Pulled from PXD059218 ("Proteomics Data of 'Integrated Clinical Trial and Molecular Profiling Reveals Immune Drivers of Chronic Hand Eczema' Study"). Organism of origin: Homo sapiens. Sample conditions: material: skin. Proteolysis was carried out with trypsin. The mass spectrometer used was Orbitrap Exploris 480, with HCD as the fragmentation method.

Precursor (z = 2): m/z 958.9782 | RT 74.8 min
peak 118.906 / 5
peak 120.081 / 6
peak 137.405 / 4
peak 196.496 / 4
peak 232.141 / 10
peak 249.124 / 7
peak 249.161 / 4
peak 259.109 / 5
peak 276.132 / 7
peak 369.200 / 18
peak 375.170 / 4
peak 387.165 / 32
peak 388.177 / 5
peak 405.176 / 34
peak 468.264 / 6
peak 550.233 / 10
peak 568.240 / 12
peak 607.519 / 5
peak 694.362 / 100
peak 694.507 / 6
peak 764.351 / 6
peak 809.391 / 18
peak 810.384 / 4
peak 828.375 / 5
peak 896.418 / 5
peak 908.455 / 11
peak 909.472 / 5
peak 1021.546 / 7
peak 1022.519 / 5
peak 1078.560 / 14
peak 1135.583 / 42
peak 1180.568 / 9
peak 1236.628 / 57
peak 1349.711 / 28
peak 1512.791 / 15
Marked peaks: [(232.141, "y2 +GR"), (369.200, "y3 +H"), (468.264, "y4 +V"), (694.362, "y6 +PE"), (809.391, "y7 +D"), (908.455, "y8 +V"), (1021.546, "y9 +L"), (1078.560, "y10 +G"), (1135.583, "y11 +G"), (1236.628, "y12 +T"), (1349.711, "y13 +L"), (1512.791, "y14 +Y"), (405.176, "b3 +EFQ"), (568.240, "b4 +Y"), (896.418, "b8"), (259.109, "b2-18"), (387.165, "b3-18"), (550.233, "b4-18"), (764.351, "b6-18"), (249.124, "a2"), (276.132, "internal-FQ"), (120.081, "imm. F")]
Proposed sequence: EFQYLTGGLVDPEVHGR, near certain, 99%
Error: -0.5 ppm
Share of listed intensity explained: 87%
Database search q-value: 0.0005
Protein match: Desmoplakin (DSP, P15924)
Residues: 2728-2744
Species: Homo sapiens
Observed mass: 1915.942 Da
Termini: one end was not made by the enzyme